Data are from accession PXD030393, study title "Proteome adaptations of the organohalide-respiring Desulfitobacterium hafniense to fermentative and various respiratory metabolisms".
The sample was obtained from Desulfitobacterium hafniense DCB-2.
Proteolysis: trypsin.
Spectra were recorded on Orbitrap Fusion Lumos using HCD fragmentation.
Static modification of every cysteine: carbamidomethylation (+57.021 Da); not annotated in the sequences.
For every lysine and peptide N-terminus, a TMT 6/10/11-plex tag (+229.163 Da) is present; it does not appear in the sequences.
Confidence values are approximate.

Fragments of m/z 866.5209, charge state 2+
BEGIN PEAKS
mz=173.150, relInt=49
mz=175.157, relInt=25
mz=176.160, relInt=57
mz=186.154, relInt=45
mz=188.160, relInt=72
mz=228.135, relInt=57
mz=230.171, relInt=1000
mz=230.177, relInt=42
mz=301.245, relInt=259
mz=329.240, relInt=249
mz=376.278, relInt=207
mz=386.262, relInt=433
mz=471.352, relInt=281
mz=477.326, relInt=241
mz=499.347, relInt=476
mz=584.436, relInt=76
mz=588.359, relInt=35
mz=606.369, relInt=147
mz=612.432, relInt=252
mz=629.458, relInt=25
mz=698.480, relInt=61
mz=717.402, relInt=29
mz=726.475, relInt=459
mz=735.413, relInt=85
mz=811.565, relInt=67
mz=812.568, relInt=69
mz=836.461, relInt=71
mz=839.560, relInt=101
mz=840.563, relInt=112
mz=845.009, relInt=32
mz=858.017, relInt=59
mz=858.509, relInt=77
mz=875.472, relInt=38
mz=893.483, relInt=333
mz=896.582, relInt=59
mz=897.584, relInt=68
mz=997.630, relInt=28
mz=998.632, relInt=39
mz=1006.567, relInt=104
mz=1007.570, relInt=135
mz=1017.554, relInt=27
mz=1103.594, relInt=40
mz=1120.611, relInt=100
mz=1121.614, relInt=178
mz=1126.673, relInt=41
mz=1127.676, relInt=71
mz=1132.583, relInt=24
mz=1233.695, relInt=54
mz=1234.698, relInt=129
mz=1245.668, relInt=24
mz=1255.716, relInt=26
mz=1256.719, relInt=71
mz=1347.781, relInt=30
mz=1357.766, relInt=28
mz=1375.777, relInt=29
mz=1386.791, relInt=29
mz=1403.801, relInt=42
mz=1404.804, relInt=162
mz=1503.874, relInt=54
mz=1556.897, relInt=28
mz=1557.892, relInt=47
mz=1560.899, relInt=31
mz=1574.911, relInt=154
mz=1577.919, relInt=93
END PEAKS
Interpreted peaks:
* 376.278 = y1+ +K
* 477.326 = y2+ +T
* 606.369 = y3+ +E
* 735.413 = y4+ +E
* 836.461 = y5+ +T
* 893.483 = y6+ +G
* 1006.567 = y7+ +I
* 1120.611 = y8+ +N
* 1233.695 = y9+ +L
* 1403.801 = y11+ +GL
* 329.240 = b1+ +V
* 386.262 = b2+ +G
* 499.347 = b3+ +L
* 612.432 = b4+ +L
* 726.475 = b5+ +N
* 839.560 = b6+ +I
* 896.582 = b7+ +G
* 997.630 = b8+ +T
* 1126.673 = b9+ +E
* 1255.716 = b10+ +E
* 588.359 = y3-H2O+
* 717.402 = y4-H2O+
* 875.472 = y6-H2O+
* 1103.594 = y8-NH3+
* 301.245 = a1+
* 471.352 = a3+
* 584.436 = a4+
* 698.480 = a5+
* 811.565 = a6+
* 228.135 = int LN
* 230.171 = intact tag
* 812.568 = a6+ M+1
* 897.584 = b7+ M+1
Peptide matches:
1. VGLLNIGTEETK [0.99]
Chemical formula: C71[13C]8H136N16[15N]2O24 | Theoretical neutral mass: 1731.0184 Da | Precursor mass error: +5.1 ppm | Species: Desulfitobacterium hafniense | Precursor neutral mass: 1731.027 Da | Order not fixed by the main ion series: none